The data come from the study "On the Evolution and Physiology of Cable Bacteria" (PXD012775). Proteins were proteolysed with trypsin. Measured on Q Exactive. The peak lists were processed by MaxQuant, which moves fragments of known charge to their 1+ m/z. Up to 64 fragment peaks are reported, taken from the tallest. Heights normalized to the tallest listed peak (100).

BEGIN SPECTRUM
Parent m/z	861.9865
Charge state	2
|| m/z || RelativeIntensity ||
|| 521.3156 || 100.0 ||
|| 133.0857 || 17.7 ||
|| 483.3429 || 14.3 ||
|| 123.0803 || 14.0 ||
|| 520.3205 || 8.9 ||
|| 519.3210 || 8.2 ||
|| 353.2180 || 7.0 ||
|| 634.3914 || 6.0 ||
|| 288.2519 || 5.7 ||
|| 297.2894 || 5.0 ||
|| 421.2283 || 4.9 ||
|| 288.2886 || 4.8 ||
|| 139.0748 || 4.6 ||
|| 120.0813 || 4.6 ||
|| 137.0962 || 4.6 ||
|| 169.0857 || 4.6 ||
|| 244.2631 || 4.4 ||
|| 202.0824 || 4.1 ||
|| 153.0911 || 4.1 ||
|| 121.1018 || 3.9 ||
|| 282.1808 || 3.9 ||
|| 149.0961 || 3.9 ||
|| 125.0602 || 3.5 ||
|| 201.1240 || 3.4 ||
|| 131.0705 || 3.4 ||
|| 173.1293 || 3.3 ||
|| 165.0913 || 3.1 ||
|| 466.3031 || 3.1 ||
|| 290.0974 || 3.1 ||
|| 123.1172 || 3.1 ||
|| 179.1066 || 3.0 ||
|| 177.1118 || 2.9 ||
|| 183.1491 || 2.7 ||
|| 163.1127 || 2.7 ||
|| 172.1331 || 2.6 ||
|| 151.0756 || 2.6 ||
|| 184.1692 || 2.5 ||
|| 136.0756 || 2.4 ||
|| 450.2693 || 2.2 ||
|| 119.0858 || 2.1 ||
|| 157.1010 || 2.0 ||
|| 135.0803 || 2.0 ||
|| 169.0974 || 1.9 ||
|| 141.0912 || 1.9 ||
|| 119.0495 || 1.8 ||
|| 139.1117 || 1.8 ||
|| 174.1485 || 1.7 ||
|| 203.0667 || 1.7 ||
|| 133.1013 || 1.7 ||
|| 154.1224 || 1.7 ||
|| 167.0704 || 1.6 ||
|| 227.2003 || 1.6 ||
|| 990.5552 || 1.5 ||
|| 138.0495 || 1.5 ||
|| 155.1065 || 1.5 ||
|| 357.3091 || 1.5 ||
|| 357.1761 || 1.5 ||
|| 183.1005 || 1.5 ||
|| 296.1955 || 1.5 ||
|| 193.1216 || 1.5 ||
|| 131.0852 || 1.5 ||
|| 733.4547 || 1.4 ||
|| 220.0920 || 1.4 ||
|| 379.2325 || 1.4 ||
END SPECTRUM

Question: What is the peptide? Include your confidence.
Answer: PAPLAAIVEQLISLSNS (confidence 0.99)

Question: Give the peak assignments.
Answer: 169.0974 -> b2, 202.0824 -> y2-H2O, 203.0667 -> y2-NH3, 220.0920 -> y2, 282.1808 -> int APL, 290.0974 -> y3-NH3, 353.2180 -> int APLA, 357.1761 -> int VEQ, 379.2325 -> b4, 450.2693 -> b5, 466.3031 -> int PLAAI, 521.3156 -> b6, 634.3914 -> b7, 733.4547 -> b8, 990.5552 -> b10

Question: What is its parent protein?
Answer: Transglutaminase elicitor (CDV28_11613, A0A521G1E4), residues 558 to 574.

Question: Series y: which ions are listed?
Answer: y2.

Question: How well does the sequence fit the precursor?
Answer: The computed m/z is 861.9855; the error is therefore +1.2 ppm.

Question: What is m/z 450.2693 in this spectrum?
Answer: The peak at m/z 450.2693 comes from b5, that is, the first 5 residues (PAPLA), charge 1+.